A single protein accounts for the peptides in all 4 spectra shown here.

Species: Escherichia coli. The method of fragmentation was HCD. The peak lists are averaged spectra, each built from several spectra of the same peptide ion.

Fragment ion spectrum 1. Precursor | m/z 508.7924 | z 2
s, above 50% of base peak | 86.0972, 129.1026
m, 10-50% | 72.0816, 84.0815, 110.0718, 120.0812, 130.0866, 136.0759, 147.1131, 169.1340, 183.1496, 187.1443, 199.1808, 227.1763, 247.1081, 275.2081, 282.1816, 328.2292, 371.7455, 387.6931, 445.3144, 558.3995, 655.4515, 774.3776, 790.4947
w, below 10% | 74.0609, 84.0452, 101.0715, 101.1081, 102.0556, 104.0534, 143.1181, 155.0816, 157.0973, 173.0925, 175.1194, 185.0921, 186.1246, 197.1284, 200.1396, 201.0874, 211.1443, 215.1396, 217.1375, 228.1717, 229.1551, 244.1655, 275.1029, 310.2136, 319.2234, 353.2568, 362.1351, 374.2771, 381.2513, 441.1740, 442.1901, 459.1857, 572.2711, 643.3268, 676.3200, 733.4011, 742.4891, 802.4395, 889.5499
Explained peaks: 72.0816 = V immonium | 84.0452 = a1 | 84.0815 = K-17 immonium | 86.0972 = L/I immonium | 101.1081 = K immonium | 129.1026 = y1-18 | 130.0866 = y1-17 | 136.0759 = Y immonium | 147.1131 = y1 | 157.0973 = int(SP-28) | 183.1496 = int(PL-28) | 185.0921 = int(SP) | 211.1443 = int(PL) | 228.1717 = int(VK) | 247.1081 = a2 | 275.1029 = b2 | 275.2081 = y2 | 282.1816 = int(PLA) | 328.2292 = y6^2 | 362.1351 = b3 | 371.7455 = y7^2 | 374.2771 = y3 | 381.2513 = int(PLAV) | 441.1740 = b4-18 | 445.3144 = y4 | 459.1857 = b4 | 558.3995 = y5 | 572.2711 = b5 | 655.4515 = y6 | 742.4891 = y7
Plausible peptides:
  E(pyro)YSPLAVKK (prob. 0.99)

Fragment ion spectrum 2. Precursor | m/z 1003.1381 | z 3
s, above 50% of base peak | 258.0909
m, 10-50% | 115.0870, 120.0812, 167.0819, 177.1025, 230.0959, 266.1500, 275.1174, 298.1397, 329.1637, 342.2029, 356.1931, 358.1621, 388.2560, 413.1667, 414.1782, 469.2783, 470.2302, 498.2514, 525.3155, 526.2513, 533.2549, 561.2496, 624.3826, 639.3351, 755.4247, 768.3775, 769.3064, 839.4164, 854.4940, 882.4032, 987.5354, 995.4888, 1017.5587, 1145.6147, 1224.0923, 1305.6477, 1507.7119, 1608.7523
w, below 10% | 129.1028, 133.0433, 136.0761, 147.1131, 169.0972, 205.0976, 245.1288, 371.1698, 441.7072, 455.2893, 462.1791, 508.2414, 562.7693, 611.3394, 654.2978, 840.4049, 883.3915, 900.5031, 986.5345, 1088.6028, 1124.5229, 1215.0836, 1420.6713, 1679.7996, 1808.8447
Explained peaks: 120.0812 = F immonium | 129.1028 = y1-18 | 133.0433 = C(cam) immonium | 136.0761 = Y immonium | 147.1131 = y1 | 177.1025 = a2 | 205.0976 = b2 | 298.1397 = int(PAE) | 342.2029 = int(DLI) | 358.1621 = int(EDL) | 388.2560 = y4 | 413.1667 = int(PAED) | 462.1791 = b4 | 525.3155 = y5 | 526.2513 = int(PAEDL) | 533.2549 = a5 | 561.2496 = b5 | 624.3826 = y6 | 639.3351 = int(PAEDLI) | 654.2978 = int(PC(cam)VPAE) | 755.4247 = y7 | 840.4049 = y16^2 | 854.4940 = y8 | 1017.5587 = y9 | 1088.6028 = y10 | 1145.6147 = y11 | 1215.0836 = y23-18^2 | 1224.0923 = y23^2 | 1305.6477 = y12 | 1420.6713 = y13 | 1507.7119 = y14 | 1608.7523 = y15 | 1679.7996 = y16 | 1808.8447 = y17
Plausible peptides:
  GFPC(cam)VPAEDLIEATSDC(cam)GAYVMVHGALK (prob. 0.99)

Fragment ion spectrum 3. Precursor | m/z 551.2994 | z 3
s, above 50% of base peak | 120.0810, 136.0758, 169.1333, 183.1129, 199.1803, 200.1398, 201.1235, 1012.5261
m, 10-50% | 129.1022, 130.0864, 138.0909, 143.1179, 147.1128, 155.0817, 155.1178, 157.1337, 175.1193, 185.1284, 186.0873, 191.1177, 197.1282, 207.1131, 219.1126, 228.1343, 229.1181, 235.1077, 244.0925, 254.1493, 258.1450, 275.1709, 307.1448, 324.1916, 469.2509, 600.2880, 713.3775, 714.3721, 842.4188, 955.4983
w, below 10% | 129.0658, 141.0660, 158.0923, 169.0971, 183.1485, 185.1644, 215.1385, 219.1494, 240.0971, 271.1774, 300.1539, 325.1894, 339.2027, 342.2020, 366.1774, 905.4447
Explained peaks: 129.1022 = y1-18 | 130.0864 = y1-17 | 138.0909 = y2^2 | 147.1128 = y1 | 201.1235 = a2 | 229.1181 = b2 | 258.1450 = y2-17 | 275.1709 = y2 | 300.1539 = int(GLE) | 324.1916 = b3-18 | 325.1894 = b3-18 M+1 | 342.2020 = b3 | 469.2509 = y4 | 600.2880 = y5 | 713.3775 = y6 | 714.3721 = y6 M+1 | 842.4188 = y7 | 955.4983 = y8 | 1012.5261 = y9
Plausible peptides:
  EVLANIGLELMGHQK (prob. 0.99)

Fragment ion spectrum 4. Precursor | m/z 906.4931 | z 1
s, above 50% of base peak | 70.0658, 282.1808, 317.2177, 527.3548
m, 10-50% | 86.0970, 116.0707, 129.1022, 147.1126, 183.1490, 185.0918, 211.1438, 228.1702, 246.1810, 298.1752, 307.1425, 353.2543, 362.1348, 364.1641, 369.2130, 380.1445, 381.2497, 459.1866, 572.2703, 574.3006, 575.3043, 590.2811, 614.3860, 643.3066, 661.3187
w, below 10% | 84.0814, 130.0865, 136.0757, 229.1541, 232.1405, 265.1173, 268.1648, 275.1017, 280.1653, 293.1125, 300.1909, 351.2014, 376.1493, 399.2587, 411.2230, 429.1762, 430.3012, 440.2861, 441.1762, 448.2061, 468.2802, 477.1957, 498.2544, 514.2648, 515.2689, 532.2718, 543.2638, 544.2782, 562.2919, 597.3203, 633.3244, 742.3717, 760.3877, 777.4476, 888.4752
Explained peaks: 70.0658 = P immonium | 84.0814 = K-17 immonium | 86.0970 = L/I immonium | 129.1022 = y1-18 | 136.0757 = Y immonium | 147.1126 = y1 | 183.1490 = int(PL-28) | 185.0918 = int(SP) | 211.1438 = int(PL) | 228.1702 = y2-18 | 246.1810 = y2 | 265.1173 = a2 | 280.1653 = int(SPL-18) | 282.1808 = int(PLA) | 293.1125 = b2 | 298.1752 = int(SPL) | 317.2177 = y3 | 369.2130 = int(SPLA) | 380.1445 = b3 | 381.2497 = int(PLAV) | 430.3012 = y4 | 459.1866 = b4-18 | 477.1957 = b4 | 527.3548 = y5 | 562.2919 = a5 | 572.2703 = b5-18 | 590.2811 = b5 | 614.3860 = y6 | 633.3244 = a6 | 643.3066 = b6-18 | 661.3187 = b6 | 742.3717 = b7-18 | 760.3877 = b7 | 777.4476 = y7 | 888.4752 = precursor-18
Plausible peptides:
  EYSPLAVK (prob. 0.99)

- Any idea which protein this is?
  Aspartate ammonia-lyase (aspA, P0AC38).

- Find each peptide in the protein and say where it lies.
  EVLANIGLELMGHQK (112-126), EYSPLAVK (244-251), EYSPLAVKK (244-252), GFPCVPAEDLIEATSDCGAYVMVHGALK (258-285).

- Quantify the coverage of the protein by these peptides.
  The covered part amounts to 52 of 478 residues (11%).